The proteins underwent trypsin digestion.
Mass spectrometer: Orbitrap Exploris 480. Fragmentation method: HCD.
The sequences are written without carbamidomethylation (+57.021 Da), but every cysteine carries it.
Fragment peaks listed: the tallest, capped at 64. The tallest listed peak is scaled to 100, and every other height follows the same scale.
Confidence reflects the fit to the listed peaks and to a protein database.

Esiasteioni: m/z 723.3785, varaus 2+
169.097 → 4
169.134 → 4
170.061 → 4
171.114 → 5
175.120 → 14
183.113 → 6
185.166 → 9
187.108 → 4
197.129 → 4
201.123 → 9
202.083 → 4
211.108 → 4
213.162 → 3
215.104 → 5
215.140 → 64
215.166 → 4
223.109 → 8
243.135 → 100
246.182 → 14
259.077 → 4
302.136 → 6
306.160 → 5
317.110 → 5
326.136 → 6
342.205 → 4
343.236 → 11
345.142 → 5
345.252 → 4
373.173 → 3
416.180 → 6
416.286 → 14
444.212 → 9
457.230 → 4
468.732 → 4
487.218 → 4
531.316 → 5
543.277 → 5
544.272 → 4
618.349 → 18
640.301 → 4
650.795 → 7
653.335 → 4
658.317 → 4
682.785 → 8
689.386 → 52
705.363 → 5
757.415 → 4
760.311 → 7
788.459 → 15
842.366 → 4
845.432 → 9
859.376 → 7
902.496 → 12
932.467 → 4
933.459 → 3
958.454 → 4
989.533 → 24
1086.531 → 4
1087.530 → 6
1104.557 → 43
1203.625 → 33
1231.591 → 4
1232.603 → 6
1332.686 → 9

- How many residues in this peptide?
  Number of residues: 14.

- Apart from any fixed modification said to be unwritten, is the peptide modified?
  No.

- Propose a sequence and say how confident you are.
  * IEVDSNVASDAVVK | almost certain

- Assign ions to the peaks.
  171.114 int(VA); 187.108 int(VD-CO); 202.083 int(SN); 215.104 int(VD); 215.140 a2; 243.135 b2; 246.182 y2; 302.136 int(VDS); 317.110 int(DSN); 342.205 b3; 345.142 int(ASDA); 345.252 y3; 373.173 int(VASD); 416.180 int(VDSN); 416.286 y4; 457.230 b4; 531.316 y5; 544.272 b5; 618.349 y6; 640.301 b6-H2O; 658.317 b6; 689.386 y7; 788.459 y8; 902.496 y9; 989.533 y10; 1086.531 y11-H2O; 1087.530 y11-NH3; 1104.557 y11; 1203.625 y12; 1332.686 y13

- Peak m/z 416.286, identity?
  The peak at m/z 416.286 is the ion y4, which here means the last 4 residues (AVVK), charge 1+.

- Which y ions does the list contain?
  y2, y3, y4, y5, y6, y7, y8, y9, y10, y11, y12 and y13.

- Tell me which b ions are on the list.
  b2, b3, b4, b5 and b6.

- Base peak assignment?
  m/z: 243.135 | Ion: b2 | Description: the first 2 residues (IE), charge 1+